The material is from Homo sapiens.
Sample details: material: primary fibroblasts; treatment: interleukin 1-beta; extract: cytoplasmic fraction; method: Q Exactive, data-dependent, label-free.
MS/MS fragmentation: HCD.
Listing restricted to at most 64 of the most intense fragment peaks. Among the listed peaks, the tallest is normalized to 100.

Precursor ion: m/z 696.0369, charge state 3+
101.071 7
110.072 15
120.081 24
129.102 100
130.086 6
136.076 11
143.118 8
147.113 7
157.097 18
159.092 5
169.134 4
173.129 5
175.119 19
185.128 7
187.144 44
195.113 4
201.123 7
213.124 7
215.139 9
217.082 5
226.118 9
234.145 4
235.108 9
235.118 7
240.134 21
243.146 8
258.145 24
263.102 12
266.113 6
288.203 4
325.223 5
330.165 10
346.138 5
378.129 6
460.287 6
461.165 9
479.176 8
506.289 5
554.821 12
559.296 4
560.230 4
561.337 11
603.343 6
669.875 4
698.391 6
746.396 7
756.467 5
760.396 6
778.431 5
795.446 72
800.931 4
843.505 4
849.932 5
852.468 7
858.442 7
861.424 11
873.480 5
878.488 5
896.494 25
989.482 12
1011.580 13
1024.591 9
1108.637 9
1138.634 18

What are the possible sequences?
GVTIDFDTVNKTPHTATLR (0.99)

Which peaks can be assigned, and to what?
y1 at 175.12; y2 at 288.20; y4 at 460.29; y5 at 561.34; y6 at 698.39; y7 at 795.45; y8 at 896.49; y9 at 1024.59; y10 at 1138.63; y12(2+) at 669.88; y14(2+) at 800.93; y15(2+) at 858.44; b2 at 157.10; b3 at 258.15; y8-H2O at 878.49; y15-NH3(2+) at 849.93; b3-H2O at 240.13; a2 at 129.10; int(VT-CO) at 173.13; int(TI-CO) at 187.14; int(VT) at 201.12; int(TI) at 215.14; int(DT) at 217.08; int(DF-CO) at 235.11; int(PH) at 235.12; int(NK) at 243.15; int(DF) at 263.10; int(TID) at 330.17; int(DFD) at 378.13; int(DFDT) at 479.18; imm. H at 110.07; imm. F at 120.08